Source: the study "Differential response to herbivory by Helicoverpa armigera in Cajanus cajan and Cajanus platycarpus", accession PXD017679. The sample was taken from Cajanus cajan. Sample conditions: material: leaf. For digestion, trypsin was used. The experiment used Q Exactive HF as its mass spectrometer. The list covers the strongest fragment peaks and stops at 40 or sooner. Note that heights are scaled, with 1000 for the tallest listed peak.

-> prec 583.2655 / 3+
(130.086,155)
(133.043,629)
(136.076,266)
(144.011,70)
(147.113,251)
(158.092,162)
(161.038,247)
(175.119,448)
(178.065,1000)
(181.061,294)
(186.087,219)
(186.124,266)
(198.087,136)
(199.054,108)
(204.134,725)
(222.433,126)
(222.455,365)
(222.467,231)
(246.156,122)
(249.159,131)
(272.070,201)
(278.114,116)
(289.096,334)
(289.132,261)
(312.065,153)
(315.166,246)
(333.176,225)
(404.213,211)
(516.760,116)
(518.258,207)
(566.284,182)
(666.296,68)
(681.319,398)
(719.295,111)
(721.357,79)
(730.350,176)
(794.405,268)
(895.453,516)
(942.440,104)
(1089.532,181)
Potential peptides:
* C(cam)QGGANAGHTIYNAEGK, 0.99
Mods: carbamidomethylation on C1
Calculated monoisotopic mass: 1746.7744 Da
Precursor mass error: +0.2 ppm
Cleavages seen: 11 of 16
Order not shown by the fragments: C1-Q2, G3-A7
Peak assignments: 130.086: y1-NH3; 133.043: a1; 136.076: imm. Y; 147.113: y1; 158.092: int QG-CO; 186.087: int QG; 186.124: y2-H2O; 204.134: y2; 272.070: b2-NH3; 278.114: int YN; 289.096: b2; 315.166: y3-H2O; 333.176: y3; 404.213: y4; 516.760: y9(2+); 518.258: y5; 681.319: y6; 730.350: y15(2+); 794.405: y7; 895.453: y8; 1089.532: y10